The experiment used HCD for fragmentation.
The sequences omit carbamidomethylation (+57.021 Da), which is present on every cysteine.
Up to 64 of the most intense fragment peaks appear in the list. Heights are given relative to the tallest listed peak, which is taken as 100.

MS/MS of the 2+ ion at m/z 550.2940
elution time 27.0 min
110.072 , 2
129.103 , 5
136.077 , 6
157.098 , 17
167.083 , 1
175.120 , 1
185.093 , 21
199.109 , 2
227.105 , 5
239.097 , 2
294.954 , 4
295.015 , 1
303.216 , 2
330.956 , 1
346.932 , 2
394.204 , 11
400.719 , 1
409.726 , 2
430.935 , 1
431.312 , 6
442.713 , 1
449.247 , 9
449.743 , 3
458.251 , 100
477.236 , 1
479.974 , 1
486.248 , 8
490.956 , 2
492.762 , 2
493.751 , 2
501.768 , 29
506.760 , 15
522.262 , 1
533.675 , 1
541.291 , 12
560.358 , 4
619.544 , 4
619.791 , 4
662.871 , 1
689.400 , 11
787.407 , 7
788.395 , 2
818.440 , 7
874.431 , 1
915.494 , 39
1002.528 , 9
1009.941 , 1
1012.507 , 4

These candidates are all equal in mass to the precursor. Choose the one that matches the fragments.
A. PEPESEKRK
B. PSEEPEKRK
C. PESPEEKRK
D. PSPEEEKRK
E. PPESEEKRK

D. Counting the matched b and y ions gives 7 for A, 9 for B, 8 for C, 12 for D and 7 for E.

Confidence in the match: high
Annotation: 129.103 [y1-H2O]; 157.098 [a2]; 167.083 [b2-H2O]; 185.093 [b2]; 199.109 [internal-PE-CO]; 227.105 [internal-PE]; 303.216 [y2]; 400.719 [y6-H2O^2+]; 409.726 [y6^2+]; 431.312 [y3]; 449.247 [y7-H2O^2+]; 449.743 [y7-NH3^2+]; 458.251 [y7^2+]; 477.236 [b8^2+]; 492.762 [y8-H2O^2+]; 501.768 [y8^2+]; 541.291 [prec-H2O^2+]; 560.358 [y4]; 689.400 [y5]; 818.440 [y6]; 915.494 [y7]; 1002.528 [y8]